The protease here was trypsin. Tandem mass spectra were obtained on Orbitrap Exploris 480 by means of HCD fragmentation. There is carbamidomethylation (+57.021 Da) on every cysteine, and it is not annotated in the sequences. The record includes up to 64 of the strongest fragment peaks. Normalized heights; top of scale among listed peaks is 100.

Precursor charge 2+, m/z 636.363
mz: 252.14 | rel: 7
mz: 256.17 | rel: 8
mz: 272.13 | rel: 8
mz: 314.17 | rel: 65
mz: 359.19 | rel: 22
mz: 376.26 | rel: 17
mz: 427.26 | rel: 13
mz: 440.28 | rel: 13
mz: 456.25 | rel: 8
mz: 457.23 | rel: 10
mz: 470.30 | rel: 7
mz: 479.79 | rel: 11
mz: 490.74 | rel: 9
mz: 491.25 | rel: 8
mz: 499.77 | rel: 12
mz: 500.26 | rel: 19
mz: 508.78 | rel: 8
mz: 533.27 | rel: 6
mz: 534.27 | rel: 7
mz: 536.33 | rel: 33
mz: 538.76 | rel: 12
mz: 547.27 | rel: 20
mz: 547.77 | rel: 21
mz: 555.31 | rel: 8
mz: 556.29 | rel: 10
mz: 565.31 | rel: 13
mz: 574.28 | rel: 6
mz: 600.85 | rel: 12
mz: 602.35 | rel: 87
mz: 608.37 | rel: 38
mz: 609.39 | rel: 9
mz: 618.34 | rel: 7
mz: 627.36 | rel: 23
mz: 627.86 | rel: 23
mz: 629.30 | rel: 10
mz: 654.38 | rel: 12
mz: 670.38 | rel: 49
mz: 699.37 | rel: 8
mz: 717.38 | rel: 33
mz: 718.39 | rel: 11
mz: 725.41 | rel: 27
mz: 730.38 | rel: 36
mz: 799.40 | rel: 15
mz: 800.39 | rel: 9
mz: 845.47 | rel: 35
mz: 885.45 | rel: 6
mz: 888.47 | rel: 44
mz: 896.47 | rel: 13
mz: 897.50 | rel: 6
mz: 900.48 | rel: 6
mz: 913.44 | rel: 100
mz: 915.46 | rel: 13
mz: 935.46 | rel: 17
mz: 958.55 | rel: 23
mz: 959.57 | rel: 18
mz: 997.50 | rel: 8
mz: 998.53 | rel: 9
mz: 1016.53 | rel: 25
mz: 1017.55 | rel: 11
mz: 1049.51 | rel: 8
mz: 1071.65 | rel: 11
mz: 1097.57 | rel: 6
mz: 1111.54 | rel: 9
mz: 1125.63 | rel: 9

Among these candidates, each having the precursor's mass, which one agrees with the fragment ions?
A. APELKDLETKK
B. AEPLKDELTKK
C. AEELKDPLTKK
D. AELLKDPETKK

D, i.e. AELLKDPETKK. Looking at matched b and y ions, we get 4 for A, 6 for B, 6 for C and 15 for D.

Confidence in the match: 0.99
Fragment ions: 376.26: y3 +TKK; 602.35: y5 +PE; 717.38: y6 +D; 359.19: y6^2; 845.47: y7 +K; 958.55: y8 +L; 479.79: y8^2; 1071.65: y9 +L; 536.33: y9^2; 600.85: y10^2 +E; 314.17: b3 +AEL; 427.26: b4 +L; 670.38: b6 +KD; 896.47: b8 +PE; 1125.63: b10 +TK; 699.37: y6-H2O; 627.36: precursor-H2O^2; 627.86: precursor-NH3^2; 456.25: PETK internal; 470.30: LLKD internal